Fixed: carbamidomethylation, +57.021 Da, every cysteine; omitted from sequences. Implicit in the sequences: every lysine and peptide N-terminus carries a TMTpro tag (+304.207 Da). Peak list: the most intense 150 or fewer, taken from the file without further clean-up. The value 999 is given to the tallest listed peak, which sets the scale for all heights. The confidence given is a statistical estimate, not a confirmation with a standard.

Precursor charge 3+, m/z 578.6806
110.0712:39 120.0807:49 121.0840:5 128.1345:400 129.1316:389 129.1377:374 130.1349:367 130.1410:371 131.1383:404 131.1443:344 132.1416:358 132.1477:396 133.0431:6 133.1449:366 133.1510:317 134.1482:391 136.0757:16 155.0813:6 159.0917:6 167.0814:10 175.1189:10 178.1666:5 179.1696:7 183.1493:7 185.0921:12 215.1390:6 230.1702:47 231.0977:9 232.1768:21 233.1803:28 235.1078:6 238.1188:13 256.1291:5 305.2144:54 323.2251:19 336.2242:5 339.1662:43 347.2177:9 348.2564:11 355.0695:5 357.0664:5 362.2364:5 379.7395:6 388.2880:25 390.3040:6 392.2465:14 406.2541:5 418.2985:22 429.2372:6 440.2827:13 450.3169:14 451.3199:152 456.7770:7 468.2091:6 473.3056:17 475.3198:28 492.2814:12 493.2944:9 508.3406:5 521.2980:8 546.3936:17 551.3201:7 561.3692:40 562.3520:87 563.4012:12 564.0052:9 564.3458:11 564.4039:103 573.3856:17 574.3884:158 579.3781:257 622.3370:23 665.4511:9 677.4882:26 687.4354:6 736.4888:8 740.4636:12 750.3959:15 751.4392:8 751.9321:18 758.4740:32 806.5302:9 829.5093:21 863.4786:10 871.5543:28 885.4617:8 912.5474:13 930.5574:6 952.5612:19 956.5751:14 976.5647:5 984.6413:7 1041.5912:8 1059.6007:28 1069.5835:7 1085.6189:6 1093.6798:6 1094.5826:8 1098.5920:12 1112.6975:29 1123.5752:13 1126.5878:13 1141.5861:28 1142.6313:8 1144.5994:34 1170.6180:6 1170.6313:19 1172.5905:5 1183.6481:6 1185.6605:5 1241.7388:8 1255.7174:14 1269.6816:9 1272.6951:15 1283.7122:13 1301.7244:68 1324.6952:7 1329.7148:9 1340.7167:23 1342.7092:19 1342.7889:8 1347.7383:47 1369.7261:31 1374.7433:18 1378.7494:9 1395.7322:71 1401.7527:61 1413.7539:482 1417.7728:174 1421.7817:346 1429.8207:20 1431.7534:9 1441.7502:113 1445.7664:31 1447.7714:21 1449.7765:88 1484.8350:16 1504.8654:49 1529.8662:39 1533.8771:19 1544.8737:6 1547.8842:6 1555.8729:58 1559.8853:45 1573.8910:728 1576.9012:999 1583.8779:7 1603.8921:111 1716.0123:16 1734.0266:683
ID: unknown
Observed mass: 1733.020 Da

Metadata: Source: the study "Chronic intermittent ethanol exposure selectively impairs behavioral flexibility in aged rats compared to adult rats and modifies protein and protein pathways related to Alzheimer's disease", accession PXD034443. Organism: Rattus norvegicus. Experimental condition: material: hippocampus; time: aged (70 weeks old at start); tmt mix: ethanol gavage and water gavage rats; fraction: 10. Protein digestion was performed with trypsin. The experiment used Q Exactive HF as its mass spectrometer.